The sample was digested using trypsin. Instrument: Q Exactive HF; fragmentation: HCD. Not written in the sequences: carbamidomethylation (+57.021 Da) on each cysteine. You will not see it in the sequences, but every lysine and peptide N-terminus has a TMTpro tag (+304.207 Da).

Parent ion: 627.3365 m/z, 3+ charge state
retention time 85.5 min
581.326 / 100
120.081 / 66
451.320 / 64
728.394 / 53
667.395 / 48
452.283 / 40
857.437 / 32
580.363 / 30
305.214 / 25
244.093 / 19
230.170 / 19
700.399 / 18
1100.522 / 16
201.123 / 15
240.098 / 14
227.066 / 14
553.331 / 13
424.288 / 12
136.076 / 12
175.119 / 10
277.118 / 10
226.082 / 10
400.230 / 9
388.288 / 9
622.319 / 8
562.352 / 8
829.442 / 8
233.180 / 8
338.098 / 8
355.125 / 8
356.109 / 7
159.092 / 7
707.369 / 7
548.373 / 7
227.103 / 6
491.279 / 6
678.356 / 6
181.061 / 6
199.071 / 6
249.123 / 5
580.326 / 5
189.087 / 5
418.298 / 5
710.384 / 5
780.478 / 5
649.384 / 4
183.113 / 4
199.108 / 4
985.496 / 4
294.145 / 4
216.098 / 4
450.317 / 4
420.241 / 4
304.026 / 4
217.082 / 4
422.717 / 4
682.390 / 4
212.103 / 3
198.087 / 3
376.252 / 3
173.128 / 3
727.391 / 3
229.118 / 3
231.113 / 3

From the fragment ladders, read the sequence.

Precursor m/z 627.3365, charge 3+, neutral mass 1878.988 Da.

The y series goes from the C-terminus, and its starting value is water plus a proton (19.018):
y1 451.320: +432.302 = K(+304.21)
y2 580.363: +129.043 = E
y3 667.395: +87.032 = S
y4 780.478: +113.083 = L/I
Remaining mass between the last y ion and MH+: 1099.52 = a stretch of undetermined residues

b series read N-terminus first; origin at a proton (1.007):
b1 452.283: +451.276 = F with the terminal +304.21
b2 581.326: +129.043 = E
b3 728.394: +147.068 = F
b4 857.437: +129.043 = E
b5 985.496: +128.059 = Q
b6 1100.522: +115.026 = D

The peptide FEFEQDLSEK is the match, with a theoretical mass of 1878.986 Da. These steps cannot tell L from I.

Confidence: 99%
Marked peaks: 120.08 is imm(F) | 173.13 is LS-CO internal | 183.11 is LS-H2O internal | 189.09 is SE-CO internal | 199.07 is SE-H2O internal | 201.12 is LS internal | 216.10 is QD-CO internal | 217.08 is SE internal | 229.12 is DL internal | 244.09 is QD internal | 249.12 is EF-CO internal | 277.12 is EF internal | 305.21 is tag ion | 424.29 is a1 | 451.32 is y1 | 452.28 is b1 | 553.33 is a2 | 562.35 is y2-H2O | 580.36 is y2 | 581.33 is b2 | 649.38 is y3-H2O | 667.40 is y3 | 700.40 is a3 | 710.38 is b3-H2O | 728.39 is b3 | 780.48 is y4 | 829.44 is a4 | 857.44 is b4 | 985.50 is b5 | 1100.52 is b6